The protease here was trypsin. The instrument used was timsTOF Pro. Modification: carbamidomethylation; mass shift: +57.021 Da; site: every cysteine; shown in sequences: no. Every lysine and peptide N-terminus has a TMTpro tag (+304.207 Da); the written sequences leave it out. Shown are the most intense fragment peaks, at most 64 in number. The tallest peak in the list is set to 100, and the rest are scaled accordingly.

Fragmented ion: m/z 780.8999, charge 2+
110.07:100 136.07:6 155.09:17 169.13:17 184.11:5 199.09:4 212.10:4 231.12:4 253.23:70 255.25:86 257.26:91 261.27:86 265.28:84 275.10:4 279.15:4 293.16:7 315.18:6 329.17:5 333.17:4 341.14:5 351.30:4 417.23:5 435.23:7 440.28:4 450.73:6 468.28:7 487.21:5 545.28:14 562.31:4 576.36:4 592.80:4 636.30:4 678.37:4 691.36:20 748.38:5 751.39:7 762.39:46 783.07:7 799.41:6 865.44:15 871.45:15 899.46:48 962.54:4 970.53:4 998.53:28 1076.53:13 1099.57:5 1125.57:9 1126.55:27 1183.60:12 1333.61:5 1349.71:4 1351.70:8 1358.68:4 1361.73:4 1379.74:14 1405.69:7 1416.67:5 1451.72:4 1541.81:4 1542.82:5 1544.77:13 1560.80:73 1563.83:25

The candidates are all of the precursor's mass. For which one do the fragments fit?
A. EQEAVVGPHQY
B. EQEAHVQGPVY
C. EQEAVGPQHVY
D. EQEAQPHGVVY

B, sequence EQEAHVQGPVY. Count of matched b and y ions: 5 for A, 8 for B, 5 for C and 5 for D.

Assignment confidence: 98%
Annotated peaks:
y7	799.41
b2	562.31
b3	691.36
b4	762.39
b5	899.46
b6	998.53
b8	1183.60
b10	1379.74
b2-NH3	545.28
b10-H2O	1361.73
a5	871.45
a6	970.53
precursor	1560.80
immonium H	110.07
immonium Y	136.07